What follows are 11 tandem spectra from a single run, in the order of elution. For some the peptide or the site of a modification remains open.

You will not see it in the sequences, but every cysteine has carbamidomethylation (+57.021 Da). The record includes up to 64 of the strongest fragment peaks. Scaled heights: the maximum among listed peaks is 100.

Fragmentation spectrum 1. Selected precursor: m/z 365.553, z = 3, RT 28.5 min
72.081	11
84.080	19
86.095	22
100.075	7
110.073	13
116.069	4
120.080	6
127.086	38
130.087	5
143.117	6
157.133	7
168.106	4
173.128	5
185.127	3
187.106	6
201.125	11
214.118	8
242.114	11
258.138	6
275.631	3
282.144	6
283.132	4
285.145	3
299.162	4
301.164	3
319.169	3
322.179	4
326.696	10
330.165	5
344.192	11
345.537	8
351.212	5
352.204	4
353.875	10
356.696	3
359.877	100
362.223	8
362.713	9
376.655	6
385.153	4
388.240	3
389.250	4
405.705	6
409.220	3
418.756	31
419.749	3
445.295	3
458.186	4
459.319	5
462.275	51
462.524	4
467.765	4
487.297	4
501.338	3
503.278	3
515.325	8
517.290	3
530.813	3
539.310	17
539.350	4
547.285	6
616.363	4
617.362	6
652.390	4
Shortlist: {"K(carb)SLAHGGLIR": 0.90}
Mods: carbamylation on K1
Calculated monoisotopic mass: 1093.6356 Da
Intensity explained: 48%
Measured neutral mass: 1093.637 Da
Peak identities: 86.095: immonium L/I, 110.073: immonium H, 157.133: int(LA-CO), 185.127: int(LA), 242.114: b2-NH3, 282.144: b5-NH3^2+, 319.169: b6^2+, 326.696: y6^2+, 359.877: p-NH3^3+, 362.223: y7^2+, 409.220: int(SLAH), 418.756: y8^2+, 462.275: y9^2+, 515.325: y5, 652.390: y6

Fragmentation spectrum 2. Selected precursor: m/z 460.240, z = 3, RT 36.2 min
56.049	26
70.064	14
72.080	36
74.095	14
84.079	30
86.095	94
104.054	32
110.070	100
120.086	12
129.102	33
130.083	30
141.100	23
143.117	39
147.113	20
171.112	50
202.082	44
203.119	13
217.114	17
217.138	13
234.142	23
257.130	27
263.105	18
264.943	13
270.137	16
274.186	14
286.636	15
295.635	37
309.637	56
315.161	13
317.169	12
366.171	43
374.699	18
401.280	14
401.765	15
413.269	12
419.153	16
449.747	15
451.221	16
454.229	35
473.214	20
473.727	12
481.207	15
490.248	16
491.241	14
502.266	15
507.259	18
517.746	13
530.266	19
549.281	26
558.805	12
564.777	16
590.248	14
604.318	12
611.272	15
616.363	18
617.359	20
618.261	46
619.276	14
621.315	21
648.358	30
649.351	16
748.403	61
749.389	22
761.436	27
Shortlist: unassigned
Measured neutral mass: 1377.698 Da

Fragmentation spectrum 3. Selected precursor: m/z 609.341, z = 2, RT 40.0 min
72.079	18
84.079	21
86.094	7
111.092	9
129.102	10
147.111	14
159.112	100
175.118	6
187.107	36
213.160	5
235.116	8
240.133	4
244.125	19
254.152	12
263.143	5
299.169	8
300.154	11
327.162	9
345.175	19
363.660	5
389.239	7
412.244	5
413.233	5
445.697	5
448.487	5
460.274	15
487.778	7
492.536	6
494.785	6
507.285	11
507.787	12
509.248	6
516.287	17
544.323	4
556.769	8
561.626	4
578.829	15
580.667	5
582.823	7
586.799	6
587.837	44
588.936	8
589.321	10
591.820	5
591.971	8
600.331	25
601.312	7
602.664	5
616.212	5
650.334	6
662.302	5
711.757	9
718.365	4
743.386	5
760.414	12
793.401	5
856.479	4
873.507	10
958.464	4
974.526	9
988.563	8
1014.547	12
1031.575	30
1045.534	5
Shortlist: {"SVGTLK(carb)EAELK": 0.90}
Mods: carbamylation on K6
Calculated monoisotopic mass: 1216.6663 Da
Intensity explained: 59%
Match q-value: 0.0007
Measured neutral mass: 1216.667 Da
Peak identities: 72.079: immonium V, 84.079: immonium K-NH3, 86.094: immonium L/I, 129.102: y1-H2O, 147.111: y1, 159.112: a2, 187.107: b2, 244.125: b3, 327.162: b4-H2O, 345.175: b4, 389.239: y3, 460.274: y4, 487.778: y8^2+, 507.285: y9-H2O^2+, 507.787: y9-NH3^2+, 516.287: y9^2+, 589.321: y5, 600.331: p-H2O^2+, 743.386: y6-NH3, 760.414: y6, 856.479: y7-NH3, 873.507: y7, 1014.547: y9-NH3, 1031.575: y9

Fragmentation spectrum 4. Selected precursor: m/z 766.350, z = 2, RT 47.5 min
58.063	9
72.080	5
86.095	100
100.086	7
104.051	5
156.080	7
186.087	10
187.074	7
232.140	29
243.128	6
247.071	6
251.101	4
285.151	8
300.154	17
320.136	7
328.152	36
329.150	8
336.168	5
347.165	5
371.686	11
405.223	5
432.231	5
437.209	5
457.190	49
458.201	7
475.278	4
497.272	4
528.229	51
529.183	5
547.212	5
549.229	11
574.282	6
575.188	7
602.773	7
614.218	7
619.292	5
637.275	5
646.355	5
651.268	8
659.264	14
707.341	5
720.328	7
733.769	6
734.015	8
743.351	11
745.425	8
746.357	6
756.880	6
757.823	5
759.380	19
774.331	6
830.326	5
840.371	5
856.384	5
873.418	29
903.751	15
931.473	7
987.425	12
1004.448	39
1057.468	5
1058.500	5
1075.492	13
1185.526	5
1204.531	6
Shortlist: {"(fo)-DAIEAMNGQNLDGR": 0.90}
Mods: formylation on the N-terminus
Calculated monoisotopic mass: 1530.6733 Da
Intensity explained: 64%
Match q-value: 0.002
Measured neutral mass: 1530.685 Da
Peak identities: 86.095: immonium L/I, 104.051: immonium M, 186.087: int(GQ), 187.074: a2, 232.140: y2, 300.154: a3, 328.152: b3, 347.165: y3, 437.209: y8^2+, 457.190: b4, 528.229: b5, 602.773: y11^2+, 659.264: b6, 757.823: p-NH3^2+, 759.380: y7, 830.326: b8, 856.384: y8-NH3, 873.418: y8, 987.425: y9-NH3, 1004.448: y9, 1057.468: y10-H2O, 1075.492: y10, 1185.526: b11, 1204.531: y11

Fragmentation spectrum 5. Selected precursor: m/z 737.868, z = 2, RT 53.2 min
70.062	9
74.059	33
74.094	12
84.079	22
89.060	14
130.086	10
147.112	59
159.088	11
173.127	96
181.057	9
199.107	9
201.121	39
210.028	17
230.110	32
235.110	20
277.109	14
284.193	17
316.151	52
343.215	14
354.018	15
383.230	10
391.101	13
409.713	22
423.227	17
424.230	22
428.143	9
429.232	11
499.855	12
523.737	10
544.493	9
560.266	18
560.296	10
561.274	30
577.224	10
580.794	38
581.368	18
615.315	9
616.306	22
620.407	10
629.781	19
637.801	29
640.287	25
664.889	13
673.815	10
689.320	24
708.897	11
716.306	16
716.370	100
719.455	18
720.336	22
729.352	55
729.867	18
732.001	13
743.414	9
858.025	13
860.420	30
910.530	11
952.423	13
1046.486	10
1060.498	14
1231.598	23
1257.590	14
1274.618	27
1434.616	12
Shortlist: {"TVDLWK(carb)EHFEK": 0.90}
Mods: carbamylation on K6
Calculated monoisotopic mass: 1473.7252 Da
Intensity explained: 40%
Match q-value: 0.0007
Measured neutral mass: 1473.721 Da
Peak identities: 74.059: a1, 84.079: immonium K-NH3, 130.086: y1-NH3, 147.112: y1, 159.088: immonium W, 173.127: a2, 201.121: b2, 316.151: b3, 423.227: y3, 429.232: b4, 615.315: b5, 637.801: y9^2+, 689.320: y5, 729.352: p-NH3^2+, 860.420: y6, 1046.486: y7, 1257.590: y9-NH3, 1274.618: y9

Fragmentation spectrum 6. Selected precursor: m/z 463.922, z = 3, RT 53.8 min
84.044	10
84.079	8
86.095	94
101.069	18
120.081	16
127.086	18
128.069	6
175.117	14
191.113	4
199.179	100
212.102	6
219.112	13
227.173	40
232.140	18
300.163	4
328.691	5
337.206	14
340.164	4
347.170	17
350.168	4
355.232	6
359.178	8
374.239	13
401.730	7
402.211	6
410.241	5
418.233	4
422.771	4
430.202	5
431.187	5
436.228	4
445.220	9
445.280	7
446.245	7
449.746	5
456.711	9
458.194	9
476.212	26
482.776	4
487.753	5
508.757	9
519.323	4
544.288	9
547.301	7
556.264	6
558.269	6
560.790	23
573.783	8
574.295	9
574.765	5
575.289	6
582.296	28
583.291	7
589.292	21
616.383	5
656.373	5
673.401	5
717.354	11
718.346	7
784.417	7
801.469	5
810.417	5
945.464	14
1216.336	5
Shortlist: {"LIFAGK(carb)QLEDGR": 0.90}
Mods: carbamylation on K6
Calculated monoisotopic mass: 1388.7412 Da
Intensity explained: 68%
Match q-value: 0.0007
Measured neutral mass: 1388.744 Da
Peak identities: 84.044: immonium E-H2O, 86.095: immonium L/I, 101.069: immonium Q, 120.081: immonium F, 175.117: y1, 199.179: a2, 219.112: int(FA), 227.173: b2, 232.140: y2, 300.163: int(K(carb)Q), 328.691: b6-NH3^2+, 337.206: b6^2+, 347.170: y3, 359.178: y6^2+, 374.239: b3, 445.280: b4, 458.194: y4-H2O, 476.212: y4, 508.757: y9^2+, 573.783: y10-NH3^2+, 582.296: y10^2+, 589.292: y5, 656.373: b6-NH3, 673.401: b6, 717.354: y6, 801.469: b7, 945.464: y8

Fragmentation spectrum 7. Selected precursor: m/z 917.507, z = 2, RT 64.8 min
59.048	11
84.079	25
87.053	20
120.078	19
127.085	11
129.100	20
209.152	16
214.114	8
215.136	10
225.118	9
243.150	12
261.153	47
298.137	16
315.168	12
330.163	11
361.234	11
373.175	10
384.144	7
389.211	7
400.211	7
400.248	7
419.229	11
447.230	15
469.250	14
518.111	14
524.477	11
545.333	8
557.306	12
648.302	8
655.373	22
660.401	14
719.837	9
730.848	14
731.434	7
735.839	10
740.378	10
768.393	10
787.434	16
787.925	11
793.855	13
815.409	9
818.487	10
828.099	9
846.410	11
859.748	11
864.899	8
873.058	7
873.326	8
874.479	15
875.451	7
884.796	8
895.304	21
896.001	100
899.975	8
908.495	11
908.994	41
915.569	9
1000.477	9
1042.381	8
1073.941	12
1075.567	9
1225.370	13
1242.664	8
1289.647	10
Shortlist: {"KGELFLADVSTQLK(carb)NK": 0.40}
Measured neutral mass: 1832.999 Da
Peak identities: 120.078: immonium F, 261.153: y2, 298.137: b3-NH3, 315.168: b3, 545.333: y4, 557.306: b5-H2O, 787.434: b14^2+, 874.479: b8, 908.495: p-H2O^2+, 908.994: p-NH3^2+, 1075.567: y9, 1242.664: y11-NH3

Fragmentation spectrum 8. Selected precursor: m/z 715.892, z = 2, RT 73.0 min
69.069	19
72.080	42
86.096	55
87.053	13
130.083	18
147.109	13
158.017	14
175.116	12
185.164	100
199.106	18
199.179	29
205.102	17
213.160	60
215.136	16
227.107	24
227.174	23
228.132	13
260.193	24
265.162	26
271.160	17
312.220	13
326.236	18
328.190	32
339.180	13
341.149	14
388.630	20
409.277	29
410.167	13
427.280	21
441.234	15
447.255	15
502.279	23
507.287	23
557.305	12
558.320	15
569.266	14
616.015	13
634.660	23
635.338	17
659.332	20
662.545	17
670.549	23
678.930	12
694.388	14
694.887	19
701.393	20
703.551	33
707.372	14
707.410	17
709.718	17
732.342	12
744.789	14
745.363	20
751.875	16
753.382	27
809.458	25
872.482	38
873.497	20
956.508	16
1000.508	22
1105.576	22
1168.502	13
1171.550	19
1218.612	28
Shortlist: {"IVDFFQSK(carb)YLK": 0.85}
Mods: carbamylation on K8
Calculated monoisotopic mass: 1429.7606 Da
Intensity explained: 29%
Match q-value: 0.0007
Measured neutral mass: 1429.769 Da
Peak identities: 72.080: immonium V, 86.096: immonium L/I, 185.164: a2, 213.160: b2, 260.193: y2, 328.190: b3, 410.167: int(DFF), 707.372: p-NH3^2+, 809.458: y6, 956.508: y7, 1218.612: y9

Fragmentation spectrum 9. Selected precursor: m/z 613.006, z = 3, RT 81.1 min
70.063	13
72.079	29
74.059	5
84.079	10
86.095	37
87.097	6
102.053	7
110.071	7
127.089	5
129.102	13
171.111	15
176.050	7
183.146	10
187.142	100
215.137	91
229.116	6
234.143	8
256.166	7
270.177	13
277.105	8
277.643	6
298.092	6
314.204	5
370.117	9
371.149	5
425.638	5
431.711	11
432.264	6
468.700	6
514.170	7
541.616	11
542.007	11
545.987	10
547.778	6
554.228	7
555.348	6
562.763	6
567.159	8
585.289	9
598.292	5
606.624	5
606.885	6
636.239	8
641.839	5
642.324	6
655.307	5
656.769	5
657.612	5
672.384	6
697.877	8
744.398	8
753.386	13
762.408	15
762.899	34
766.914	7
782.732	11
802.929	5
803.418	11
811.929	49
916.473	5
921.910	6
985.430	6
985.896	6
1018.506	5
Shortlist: unidentified
Measured neutral mass: 1835.996 Da

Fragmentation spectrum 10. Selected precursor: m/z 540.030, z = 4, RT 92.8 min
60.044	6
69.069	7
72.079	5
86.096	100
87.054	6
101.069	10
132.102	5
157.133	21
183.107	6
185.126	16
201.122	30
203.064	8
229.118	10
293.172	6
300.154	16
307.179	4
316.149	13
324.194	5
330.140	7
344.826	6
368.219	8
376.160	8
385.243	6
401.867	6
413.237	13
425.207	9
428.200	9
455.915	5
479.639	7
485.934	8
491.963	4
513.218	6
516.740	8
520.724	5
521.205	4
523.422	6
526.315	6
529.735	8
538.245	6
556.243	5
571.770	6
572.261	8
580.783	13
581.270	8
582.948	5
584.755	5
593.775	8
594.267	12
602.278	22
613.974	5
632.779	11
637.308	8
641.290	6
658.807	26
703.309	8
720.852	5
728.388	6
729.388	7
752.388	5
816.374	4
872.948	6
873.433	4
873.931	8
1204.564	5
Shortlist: unidentified
Measured neutral mass: 2156.091 Da

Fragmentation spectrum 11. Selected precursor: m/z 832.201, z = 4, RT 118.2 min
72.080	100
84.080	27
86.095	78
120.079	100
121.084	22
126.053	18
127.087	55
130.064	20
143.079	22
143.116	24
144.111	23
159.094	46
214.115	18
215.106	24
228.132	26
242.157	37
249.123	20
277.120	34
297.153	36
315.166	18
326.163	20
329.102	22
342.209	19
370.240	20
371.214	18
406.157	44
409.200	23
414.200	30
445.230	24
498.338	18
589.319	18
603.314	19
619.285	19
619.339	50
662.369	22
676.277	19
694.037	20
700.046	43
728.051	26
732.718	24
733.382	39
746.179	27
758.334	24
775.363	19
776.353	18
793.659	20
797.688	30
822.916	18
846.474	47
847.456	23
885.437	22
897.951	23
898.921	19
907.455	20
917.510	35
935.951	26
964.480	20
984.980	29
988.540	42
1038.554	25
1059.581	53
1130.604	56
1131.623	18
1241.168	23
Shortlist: {"FEENVGVPDLKEDQVLIK(carb)VAAAALNPIDFK": 0.30, "FEENVGVPDLK(carb)EDQVLIKVAAAALNPIDFK": 0.05}
Measured neutral mass: 3324.775 Da
Peak identities (first sequence): 72.080: immonium V, 84.080: immonium K-NH3, 86.095: immonium L/I, 120.079: immonium F, 121.084: immonium F M+1, 143.079: int(AA), 228.132: int(QV), 249.123: a2, 277.120: b2, 342.209: int(K(carb)VA), 406.157: b3, 409.200: y3, 619.339: y5, 676.277: b6, 700.046: y19^3+, 732.718: b19^3+, 733.382: y6, 758.334: b7-NH3, 775.363: b7, 846.474: y7, 897.951: b16-H2O^2+, 917.510: y8, 988.540: y9, 1059.581: y10, 1130.604: y11

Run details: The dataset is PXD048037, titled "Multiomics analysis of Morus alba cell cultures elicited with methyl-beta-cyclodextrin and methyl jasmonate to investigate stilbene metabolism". Taxon: Morus alba. The sample: material: suspension culture cells; extract: total protein, phenol extraction, tryptic digest. Proteins were proteolysed with trypsin. Instrument: 6550 iFunnel Q-TOF LC/MS (fragmentation by CID).